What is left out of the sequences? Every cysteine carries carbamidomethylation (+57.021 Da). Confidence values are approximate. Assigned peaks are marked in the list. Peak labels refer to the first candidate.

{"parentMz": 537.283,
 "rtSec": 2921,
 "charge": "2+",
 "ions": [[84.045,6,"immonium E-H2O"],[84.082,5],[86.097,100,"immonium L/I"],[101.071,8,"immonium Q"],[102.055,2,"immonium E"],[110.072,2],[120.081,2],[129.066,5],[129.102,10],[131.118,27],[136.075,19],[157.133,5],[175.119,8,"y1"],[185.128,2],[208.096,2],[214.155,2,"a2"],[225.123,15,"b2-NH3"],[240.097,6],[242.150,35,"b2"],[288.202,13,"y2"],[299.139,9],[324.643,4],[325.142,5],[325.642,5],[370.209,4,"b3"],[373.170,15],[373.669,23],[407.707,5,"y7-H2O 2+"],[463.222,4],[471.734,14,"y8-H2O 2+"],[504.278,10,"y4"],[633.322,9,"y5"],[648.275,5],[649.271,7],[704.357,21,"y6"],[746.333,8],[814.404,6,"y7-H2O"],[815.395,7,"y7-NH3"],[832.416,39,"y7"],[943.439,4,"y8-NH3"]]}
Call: IQQAESELR, probability 0.99
Molecular formula: C44H76N14O17
Calculated monoisotopic mass: 1072.5513 Da
Backbone bonds with an ion: 6 of 8
Protein's organism: Nematostella vectensis
Observed mass: 1072.551 Da
Residues the ladder does not order: I1-Q2, S6-E7

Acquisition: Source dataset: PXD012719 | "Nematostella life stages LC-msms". The origin of the sample is Nematostella vectensis. The peptides come from proteins digested with trypsin. Measured on Q Exactive (HCD).